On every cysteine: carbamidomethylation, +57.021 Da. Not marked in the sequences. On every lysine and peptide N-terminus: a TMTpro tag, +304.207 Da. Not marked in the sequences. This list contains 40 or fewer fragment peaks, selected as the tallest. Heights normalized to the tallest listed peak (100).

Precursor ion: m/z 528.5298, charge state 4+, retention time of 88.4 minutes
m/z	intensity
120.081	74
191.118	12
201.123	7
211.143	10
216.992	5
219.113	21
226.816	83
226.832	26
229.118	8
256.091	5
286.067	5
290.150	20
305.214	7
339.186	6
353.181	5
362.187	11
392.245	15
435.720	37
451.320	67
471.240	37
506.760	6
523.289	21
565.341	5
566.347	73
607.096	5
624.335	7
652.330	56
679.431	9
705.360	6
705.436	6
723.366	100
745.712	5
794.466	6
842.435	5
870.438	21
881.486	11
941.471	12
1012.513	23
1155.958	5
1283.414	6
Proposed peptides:
- SMEAFAAFASDLDK (prob. 99%)
Modified residues: only the fixed ones | Elemental formula: C82[13C]14H149N17[15N]4O29S | Calculated mass: 2110.0902 Da | Mass error: -0.0 ppm | Cleavages seen: 12 of 13 | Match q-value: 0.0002 | Protein: ATP synthase subunit alpha (atpA, Q6MGM5) | Location: 393-406 | Organism: Bdellovibrio bacteriovorus | Observed mass: 2110.090 Da | Stretches of unproven order: F8-A9
Annotated peaks:
120.081	74	immonium F
191.118	12	internal-AF-CO
201.123	7	internal-DL-CO
211.143	10	?
216.992	5	?
219.113	21	internal-AF
226.816	83	?
226.832	26	?
229.118	8	internal-DL
256.091	5	?
286.067	5	?
290.150	20	internal-AFA
305.214	7	cleaved tag
339.186	6	?
353.181	5	?
362.187	11	?
392.245	15	b1
435.720	37	?
451.320	67	y1
471.240	37	?
506.760	6	?
523.289	21	b2
565.341	5	?
566.347	73	y2
607.096	5	?
624.335	7	a3
652.330	56	b3
679.431	9	y3
705.360	6	b4-H2O
705.436	6	?
723.366	100	b4
745.712	5	?
794.466	6	y4
842.435	5	a5
870.438	21	b5
881.486	11	y5
941.471	12	b6
1012.513	23	b7
1155.958	5	?
1283.414	6	?

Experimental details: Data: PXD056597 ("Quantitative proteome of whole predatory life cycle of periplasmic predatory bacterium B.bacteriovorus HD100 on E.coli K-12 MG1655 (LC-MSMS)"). The sample material stems from Bdellovibrio bacteriovorus HD100. Sample details: strain: HD100 and K-12 MG1655; material: cell pellet; genotype: wild type; medium: Ca/HEPES buffer. Proteolytic enzyme: trypsin. The mass spectrometer was Orbitrap Fusion Lumos.